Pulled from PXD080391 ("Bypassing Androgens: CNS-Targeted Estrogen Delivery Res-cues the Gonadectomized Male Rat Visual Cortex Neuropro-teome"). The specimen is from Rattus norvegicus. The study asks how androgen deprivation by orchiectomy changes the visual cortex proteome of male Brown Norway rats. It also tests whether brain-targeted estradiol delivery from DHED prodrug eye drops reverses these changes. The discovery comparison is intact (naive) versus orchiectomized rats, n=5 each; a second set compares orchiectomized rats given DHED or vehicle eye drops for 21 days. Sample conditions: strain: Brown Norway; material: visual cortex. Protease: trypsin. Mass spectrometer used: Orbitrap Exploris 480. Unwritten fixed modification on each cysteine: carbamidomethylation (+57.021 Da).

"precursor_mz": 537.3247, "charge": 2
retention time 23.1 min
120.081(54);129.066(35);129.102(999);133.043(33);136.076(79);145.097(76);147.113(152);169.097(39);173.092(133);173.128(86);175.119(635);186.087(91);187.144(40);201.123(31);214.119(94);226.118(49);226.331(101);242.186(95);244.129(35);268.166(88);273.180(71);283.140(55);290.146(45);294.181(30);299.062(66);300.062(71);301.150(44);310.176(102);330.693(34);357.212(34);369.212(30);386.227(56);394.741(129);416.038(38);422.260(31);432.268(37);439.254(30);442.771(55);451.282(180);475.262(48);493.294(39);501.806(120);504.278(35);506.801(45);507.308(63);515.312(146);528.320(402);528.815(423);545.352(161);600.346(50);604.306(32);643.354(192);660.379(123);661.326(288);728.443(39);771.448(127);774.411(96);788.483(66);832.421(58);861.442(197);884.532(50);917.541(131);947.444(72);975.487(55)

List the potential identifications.
ATLKDITRR
Reliability: 99%

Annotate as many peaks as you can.
145.097 -> a2 | 173.092 -> b2 | 175.119 -> y1 | 242.186 -> int. LK | 244.129 -> int. KD | 268.166 -> b3-H2O | 273.180 -> y4++ | 330.693 -> y5++ | 357.212 -> int. LKD | 386.227 -> y6-NH3++ | 394.741 -> y6++ | 432.268 -> y3 | 442.771 -> y7-NH3++ | 451.282 -> y7++ | 493.294 -> y8-NH3++ | 501.806 -> y8++ | 528.320 -> parent-H2O++ | 528.815 -> parent-NH3++ | 545.352 -> y4 | 643.354 -> y5-NH3 | 660.379 -> y5 | 771.448 -> y6-NH3 | 884.532 -> y7-NH3
Looks chimeric with: VNSLGETAQR (2+), giving 214.119 -> b2 | 301.150 -> b3 | 475.262 -> y4 | 604.306 -> y5 | 661.326 -> y6 | 774.411 -> y7 | 861.442 -> y8 | 975.487 -> y9